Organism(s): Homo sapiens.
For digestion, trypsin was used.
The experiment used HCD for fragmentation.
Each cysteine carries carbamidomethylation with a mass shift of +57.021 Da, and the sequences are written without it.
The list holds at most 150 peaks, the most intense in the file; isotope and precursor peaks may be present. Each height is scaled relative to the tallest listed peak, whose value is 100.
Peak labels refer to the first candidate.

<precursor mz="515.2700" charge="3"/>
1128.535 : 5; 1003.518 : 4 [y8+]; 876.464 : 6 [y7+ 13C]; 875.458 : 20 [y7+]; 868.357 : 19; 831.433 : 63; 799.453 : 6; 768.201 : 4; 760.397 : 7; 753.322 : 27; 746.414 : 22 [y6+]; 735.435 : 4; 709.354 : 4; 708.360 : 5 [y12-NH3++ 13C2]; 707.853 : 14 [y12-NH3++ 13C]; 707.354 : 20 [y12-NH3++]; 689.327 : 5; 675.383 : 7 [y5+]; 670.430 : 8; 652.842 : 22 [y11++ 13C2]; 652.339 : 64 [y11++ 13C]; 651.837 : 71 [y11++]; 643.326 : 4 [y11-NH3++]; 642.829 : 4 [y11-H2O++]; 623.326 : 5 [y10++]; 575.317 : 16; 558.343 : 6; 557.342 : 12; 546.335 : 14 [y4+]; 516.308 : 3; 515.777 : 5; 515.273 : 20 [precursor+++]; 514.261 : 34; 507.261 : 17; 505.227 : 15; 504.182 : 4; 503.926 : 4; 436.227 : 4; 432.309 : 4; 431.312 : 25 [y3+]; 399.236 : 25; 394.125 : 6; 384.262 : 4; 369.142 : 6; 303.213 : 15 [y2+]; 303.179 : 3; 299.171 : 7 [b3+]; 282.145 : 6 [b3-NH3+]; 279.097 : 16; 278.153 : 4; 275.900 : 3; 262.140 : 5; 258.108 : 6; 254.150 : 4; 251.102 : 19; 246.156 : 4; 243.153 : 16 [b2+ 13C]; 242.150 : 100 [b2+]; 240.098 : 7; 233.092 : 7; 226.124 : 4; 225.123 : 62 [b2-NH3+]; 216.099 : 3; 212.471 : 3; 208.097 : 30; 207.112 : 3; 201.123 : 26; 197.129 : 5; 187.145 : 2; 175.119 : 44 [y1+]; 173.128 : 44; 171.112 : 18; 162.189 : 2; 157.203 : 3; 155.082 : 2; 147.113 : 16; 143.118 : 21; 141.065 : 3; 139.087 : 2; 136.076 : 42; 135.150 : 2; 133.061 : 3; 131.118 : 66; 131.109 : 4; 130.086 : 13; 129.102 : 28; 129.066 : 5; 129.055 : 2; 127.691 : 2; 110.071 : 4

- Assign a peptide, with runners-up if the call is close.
  LQGLEQEAEN[Deamidated]KKR
Match probability: 0.90